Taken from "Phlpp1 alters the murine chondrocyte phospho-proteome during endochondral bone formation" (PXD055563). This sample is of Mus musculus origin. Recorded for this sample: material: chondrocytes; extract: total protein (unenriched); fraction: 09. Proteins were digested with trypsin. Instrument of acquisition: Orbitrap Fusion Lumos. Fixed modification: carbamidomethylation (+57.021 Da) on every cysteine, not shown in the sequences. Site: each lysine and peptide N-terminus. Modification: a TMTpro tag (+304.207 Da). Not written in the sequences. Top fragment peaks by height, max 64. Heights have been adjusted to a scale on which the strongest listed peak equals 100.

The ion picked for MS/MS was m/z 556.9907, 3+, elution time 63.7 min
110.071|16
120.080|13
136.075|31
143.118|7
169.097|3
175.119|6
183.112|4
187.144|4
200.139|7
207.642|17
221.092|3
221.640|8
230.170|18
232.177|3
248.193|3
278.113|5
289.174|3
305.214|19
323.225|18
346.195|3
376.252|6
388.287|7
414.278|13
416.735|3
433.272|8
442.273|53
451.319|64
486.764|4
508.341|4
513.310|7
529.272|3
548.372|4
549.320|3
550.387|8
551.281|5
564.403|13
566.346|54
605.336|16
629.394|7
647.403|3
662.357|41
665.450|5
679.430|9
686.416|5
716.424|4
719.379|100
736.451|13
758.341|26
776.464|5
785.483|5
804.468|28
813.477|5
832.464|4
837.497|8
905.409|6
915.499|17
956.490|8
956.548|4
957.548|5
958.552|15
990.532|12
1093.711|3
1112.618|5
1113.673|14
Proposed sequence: HYGGLTGLN[Deamidated]K
Posterior probability: 99%
Not ruled out: -
Modified residues: deamidation on N9
Formula: C63[13C]14H123N15[15N]4O21
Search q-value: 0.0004
Precursor neutral mass: 1667.950 Da
Order not shown by the fragments: none
Peaks accounted for:
110.07,Imm-H
136.08,Imm-Y
221.09,int YG
221.64,b1^2
278.11,int YGG
305.21,intact tag
414.28,a1
416.74,b5^2
442.27,b1
451.32,y1
486.76,b7-18^2
549.32,y2-17
566.35,y2
605.34,b2
662.36,b3
679.43,y3
719.38,b4
736.45,y4
804.47,a5
832.46,b5
837.50,y5
915.50,b6-18
990.53,b7